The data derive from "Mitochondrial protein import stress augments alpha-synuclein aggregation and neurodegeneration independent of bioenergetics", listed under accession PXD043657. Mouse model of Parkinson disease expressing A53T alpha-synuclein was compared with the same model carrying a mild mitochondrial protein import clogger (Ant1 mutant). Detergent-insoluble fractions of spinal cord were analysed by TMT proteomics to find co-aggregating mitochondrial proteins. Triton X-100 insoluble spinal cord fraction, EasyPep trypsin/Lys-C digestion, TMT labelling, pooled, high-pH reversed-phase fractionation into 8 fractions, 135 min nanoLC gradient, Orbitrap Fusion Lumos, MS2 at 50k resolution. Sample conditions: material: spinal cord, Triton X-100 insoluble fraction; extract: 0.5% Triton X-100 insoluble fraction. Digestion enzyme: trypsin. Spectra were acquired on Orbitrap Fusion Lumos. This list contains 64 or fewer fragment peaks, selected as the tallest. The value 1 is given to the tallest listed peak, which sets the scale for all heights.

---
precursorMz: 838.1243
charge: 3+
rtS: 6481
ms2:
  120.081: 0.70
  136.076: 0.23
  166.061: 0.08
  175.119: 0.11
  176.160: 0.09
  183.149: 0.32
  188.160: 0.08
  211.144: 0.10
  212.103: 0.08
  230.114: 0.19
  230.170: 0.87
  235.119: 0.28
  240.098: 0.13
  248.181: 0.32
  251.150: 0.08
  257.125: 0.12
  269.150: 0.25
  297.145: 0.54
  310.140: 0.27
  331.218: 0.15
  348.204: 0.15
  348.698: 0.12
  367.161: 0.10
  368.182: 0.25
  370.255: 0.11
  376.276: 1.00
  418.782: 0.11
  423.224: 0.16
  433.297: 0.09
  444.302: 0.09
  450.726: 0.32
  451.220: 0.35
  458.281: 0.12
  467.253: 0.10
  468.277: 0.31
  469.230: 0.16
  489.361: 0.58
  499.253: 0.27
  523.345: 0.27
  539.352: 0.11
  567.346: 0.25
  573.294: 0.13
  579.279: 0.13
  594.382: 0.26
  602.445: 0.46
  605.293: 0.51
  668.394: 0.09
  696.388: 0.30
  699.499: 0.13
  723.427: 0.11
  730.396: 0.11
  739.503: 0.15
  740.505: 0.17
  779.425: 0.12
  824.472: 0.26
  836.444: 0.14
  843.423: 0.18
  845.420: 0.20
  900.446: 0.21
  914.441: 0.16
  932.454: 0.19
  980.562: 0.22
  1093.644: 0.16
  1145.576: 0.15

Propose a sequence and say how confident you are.
(tmt)-THVEM(ox)GPPDPILGVTEAFK(tmt)
Posterior probability: 99%
Alternative assignments: none

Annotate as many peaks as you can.
376.28 (y(1)); 230.17 (cleaved tag); 120.08 (F immonium); 605.29 (b(9)²⁺); 450.73 (b(6)²⁺); 468.28 (b(2)); 696.39 (b(4)); 310.14 (internal PPD); 499.25 (b(7)²⁺); 523.35 (y(2)); 594.38 (y(3)); 824.47 (y(5)); 567.35 (b(3)); 980.56 (y(7)); 900.45 (b(6)); 843.42 (b(5)); 423.22 (internal PDPI); 1093.64 (y(8)); 331.22 (b(1)); 1145.58 (b(9)-CH4SO); 836.44 (b(6)-CH4SO); 779.43 (b(5)-CH4SO); 348.70 (b(4)²⁺); 723.43 (y(4)); 539.35 (a(3)); 367.16 (internal GPPD); 668.39 (a(4))

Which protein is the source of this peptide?
Aspartate aminotransferase, mitochondrial (Got2, P05202), residues 34 to 52.